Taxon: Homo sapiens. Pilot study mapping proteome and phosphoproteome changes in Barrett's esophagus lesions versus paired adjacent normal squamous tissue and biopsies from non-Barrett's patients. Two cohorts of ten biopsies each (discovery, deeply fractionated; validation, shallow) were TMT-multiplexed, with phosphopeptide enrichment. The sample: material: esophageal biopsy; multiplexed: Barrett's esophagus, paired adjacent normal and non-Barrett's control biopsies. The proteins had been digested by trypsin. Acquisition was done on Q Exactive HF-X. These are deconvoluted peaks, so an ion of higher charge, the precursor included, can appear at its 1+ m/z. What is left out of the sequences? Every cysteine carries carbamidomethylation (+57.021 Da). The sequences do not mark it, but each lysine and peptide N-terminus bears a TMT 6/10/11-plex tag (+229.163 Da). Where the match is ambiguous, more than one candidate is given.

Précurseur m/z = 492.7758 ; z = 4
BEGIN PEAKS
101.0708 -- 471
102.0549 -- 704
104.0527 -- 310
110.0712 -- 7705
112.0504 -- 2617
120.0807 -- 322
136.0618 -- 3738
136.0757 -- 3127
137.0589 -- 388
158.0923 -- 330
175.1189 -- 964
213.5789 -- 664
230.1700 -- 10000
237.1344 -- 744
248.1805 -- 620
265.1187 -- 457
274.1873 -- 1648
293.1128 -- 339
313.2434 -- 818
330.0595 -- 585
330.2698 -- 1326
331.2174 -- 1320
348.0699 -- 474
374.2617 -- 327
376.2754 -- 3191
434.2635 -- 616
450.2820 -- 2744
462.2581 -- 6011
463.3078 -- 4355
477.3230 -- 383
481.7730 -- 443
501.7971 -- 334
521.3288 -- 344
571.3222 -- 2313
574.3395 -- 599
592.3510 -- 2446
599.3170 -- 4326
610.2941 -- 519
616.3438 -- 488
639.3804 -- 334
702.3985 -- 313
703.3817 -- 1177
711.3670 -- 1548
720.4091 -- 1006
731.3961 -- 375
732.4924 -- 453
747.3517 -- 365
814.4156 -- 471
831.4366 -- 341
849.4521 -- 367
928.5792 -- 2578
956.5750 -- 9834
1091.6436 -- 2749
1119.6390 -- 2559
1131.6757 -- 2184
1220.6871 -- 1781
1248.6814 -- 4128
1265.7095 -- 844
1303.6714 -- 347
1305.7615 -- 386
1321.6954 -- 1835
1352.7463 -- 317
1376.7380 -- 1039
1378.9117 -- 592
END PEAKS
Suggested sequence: TMHKYEQESK
Certainty: very high
Modified residues: only the fixed ones; Theoretical neutral mass: 1967.0755 Da; Precursor mass error: -0.7 ppm; Intensity explained: 72%; Bonds covered: 9 of 9; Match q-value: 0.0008; Species: Homo sapiens; Neutral mass: 1967.074 Da
Assignments:
101.0708  imm(Q)
102.0549  imm(E)
104.0527  imm(M)
110.0712  imm(H)
136.0757  imm(Y)
230.1700  intact tag
265.1187  internal YE-CO
293.1128  internal YE
331.2174  b1
376.2754  y1
434.2635  a2
462.2581  b2
463.3078  y2
521.3288  internal KY
571.3222  a3
574.3395  y3-H2O
592.3510  y3
599.3170  b3
702.3985  y4-H2O
703.3817  y4-NH3
720.4091  y4
831.4366  y5-H2O
849.4521  y5
928.5792  a4
956.5750  b4
1091.6436  a5
1119.6390  b5
1220.6871  a6
1248.6814  b6
1352.7463  y7-NH3
1376.7380  b7